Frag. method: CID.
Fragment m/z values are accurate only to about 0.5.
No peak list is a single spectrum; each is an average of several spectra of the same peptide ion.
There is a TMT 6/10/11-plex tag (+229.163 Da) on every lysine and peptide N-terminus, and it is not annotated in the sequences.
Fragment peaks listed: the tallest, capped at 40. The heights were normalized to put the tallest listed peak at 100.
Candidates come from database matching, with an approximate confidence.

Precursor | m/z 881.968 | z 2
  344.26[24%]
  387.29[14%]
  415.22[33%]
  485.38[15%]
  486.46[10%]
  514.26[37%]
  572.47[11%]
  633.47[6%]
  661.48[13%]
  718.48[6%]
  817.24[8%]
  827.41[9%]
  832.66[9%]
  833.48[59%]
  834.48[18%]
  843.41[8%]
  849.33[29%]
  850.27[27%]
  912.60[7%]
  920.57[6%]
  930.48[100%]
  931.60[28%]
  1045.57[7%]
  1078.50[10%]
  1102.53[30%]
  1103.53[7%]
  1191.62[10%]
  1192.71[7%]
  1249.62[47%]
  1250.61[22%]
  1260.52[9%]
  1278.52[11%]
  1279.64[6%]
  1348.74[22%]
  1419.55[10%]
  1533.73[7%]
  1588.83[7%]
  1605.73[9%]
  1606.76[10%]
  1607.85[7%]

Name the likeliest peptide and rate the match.
* NAVFGDSSALSPGGVR | 0.99

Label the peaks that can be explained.
y5 485.38 | y6 572.47 | y9 843.41 | y10 930.48 | y11 1045.57 | y12 1102.53 | y13 1249.62 | y14 1348.74 | y15 1419.55 | b1 344.26 | b2 415.22 | b3 514.26 | b4 661.48 | b5 718.48 | b6 833.48 | b7 920.57 | b9 1078.50 | b10 1191.62 | b11 1278.52 | b15 1588.83 | y10-H2O 912.60 | b11-H2O 1260.52 | a2 387.29 | a4 633.47 | b6 M+1 834.48 | y10 M+1 931.60 | y12 M+1 1103.53 | b10 M+1 1192.71 | y13 M+1 1250.61 | b11 M+1 1279.64

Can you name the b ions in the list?
b1, b2, b3, b4, b5, b6, b7, b9, b10, b11 and b15.